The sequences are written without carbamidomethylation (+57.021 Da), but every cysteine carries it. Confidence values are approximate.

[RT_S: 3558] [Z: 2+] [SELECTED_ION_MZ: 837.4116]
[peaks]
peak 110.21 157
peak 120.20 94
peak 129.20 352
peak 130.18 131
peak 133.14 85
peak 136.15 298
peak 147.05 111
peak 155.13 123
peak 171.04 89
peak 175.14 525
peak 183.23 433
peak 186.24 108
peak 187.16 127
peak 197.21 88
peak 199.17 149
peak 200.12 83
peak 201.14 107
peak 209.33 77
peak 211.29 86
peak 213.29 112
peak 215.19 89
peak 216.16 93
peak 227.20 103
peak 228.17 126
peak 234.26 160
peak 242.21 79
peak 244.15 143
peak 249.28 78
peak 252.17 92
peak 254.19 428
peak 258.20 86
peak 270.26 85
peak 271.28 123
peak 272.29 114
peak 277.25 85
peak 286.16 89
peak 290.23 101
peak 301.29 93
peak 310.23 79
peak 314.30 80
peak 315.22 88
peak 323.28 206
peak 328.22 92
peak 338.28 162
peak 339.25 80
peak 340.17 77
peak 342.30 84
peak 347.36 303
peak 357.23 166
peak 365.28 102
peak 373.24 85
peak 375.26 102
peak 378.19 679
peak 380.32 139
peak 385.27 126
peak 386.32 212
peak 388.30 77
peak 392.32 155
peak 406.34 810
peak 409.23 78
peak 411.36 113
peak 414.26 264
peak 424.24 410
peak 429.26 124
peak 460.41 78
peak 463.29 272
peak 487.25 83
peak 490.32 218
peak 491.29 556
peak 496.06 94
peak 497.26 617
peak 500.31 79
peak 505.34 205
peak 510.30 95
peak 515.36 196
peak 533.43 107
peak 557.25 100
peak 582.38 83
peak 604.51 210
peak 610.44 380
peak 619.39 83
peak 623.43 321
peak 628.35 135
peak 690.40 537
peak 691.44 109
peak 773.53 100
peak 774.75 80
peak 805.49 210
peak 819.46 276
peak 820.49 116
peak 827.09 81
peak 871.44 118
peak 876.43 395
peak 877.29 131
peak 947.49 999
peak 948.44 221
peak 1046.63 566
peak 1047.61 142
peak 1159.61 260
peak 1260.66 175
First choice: [Delta:H(2)C(2)]-VGACTLVAADAETVDR
Reliability: 90%
Modified residues: an acetaldehyde adduct on the N-terminus
Fragment ions:
- y1, 175.14
- y2, 290.23
- y4, 490.32
- y5, 619.39
- y6, 690.40
- y7, 805.49
- y8, 876.43
- y9, 947.49
- y10, 1046.63
- y11, 1159.61
- y12, 1260.66
- b2, 183.23
- b3, 254.19
- b4, 414.26
- b5, 515.36
- b6, 628.35
- b5-H2O, 497.26
- b6-H2O, 610.44
- a2, 155.13
- a4, 386.32
- a5, 487.25
- y6+i, 691.44
- y8+i, 877.29
- y9+i, 948.44
- y10+i, 1047.61

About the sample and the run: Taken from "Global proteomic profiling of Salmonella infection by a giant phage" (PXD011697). The sample: organism: Salmonella enterica serovar Typhimurium; material: cells; medium: M9CA medium with glucose. Enzymatic digestion was performed using trypsin. The mass spectrometer was Orbitrap Fusion Lumos. Fragment m/z values are accurate only to about 0.5.